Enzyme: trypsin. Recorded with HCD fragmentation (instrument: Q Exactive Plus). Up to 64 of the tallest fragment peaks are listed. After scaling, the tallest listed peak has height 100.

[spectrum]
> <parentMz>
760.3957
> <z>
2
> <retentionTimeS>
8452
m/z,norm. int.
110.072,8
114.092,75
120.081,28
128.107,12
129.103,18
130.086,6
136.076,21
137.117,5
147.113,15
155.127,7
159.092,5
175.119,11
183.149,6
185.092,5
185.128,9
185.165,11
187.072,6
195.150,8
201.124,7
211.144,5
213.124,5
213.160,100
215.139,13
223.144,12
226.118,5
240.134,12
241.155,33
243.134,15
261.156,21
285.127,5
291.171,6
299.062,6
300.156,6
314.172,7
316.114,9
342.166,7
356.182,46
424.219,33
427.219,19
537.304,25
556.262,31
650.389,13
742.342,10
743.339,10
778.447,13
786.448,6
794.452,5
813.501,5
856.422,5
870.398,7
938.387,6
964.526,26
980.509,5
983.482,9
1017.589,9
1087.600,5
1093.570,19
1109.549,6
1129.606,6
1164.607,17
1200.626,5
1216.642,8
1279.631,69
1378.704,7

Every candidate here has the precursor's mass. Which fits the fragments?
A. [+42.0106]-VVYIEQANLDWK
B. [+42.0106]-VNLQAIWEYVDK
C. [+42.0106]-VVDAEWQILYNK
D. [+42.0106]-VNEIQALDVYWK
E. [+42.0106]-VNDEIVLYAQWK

[+42.0106]-VVDAEWQILYNK, labeled C.

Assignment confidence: good
Ions assigned: [(147.113, "y1"), (261.156, "y2"), (424.219, "y3"), (537.304, "y4"), (650.389, "y5"), (778.447, "y6"), (964.526, "y7"), (1093.570, "y8"), (1164.607, "y9"), (1279.631, "y10"), (1378.704, "y11"), (241.155, "b2"), (356.182, "b3"), (427.219, "b4"), (556.262, "b5"), (742.342, "b6"), (870.398, "b7"), (983.482, "b8"), (129.103, "y1-H2O"), (130.086, "y1-NH3"), (223.144, "b2-H2O"), (114.092, "a1"), (213.160, "a2"), (187.072, "DA internal"), (316.114, "DAE internal"), (136.076, "imm(Y)"), (159.092, "imm(W)")]